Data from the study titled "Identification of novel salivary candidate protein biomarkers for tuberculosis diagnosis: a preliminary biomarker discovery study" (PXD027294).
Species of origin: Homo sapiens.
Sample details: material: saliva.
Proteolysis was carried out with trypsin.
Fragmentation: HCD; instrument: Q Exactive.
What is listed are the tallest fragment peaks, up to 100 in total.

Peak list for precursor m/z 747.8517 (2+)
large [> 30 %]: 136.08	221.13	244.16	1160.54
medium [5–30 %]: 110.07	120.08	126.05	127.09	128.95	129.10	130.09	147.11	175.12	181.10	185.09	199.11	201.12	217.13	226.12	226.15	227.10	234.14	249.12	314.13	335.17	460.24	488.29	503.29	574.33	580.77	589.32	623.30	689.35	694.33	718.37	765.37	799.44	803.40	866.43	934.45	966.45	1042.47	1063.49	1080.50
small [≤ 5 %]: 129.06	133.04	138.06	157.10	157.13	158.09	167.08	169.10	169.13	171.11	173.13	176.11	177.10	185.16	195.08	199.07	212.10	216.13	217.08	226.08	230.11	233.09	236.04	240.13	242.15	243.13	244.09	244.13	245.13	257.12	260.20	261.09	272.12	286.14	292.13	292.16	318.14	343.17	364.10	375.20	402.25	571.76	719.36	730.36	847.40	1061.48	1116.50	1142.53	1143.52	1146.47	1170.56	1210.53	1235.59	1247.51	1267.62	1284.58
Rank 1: GDIENYNDATQVR, 90%
Modified residues: none | Molecular formula: C61H95N19O25 | Theoretical neutral mass: 1493.6746 Da | Precursor mass error: +9.5 ppm | Intensity explained: 20% | Bond coverage: 9 of 12 | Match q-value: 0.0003 | Specificity: one end was not made by the enzyme | Residues the ladder does not order: G1-I3, Q11-V12
Fragment annotation: 136.08 [imm Y]; 158.09 [y1-17]; 175.12 [y1]; 286.14 [b3]; 402.25 [y3]; 503.29 [y4]; 574.33 [y5]; 689.35 [y6]; 803.40 [y7]; 966.45 [y8]; 1063.49 [y9-17]; 1080.50 [y9]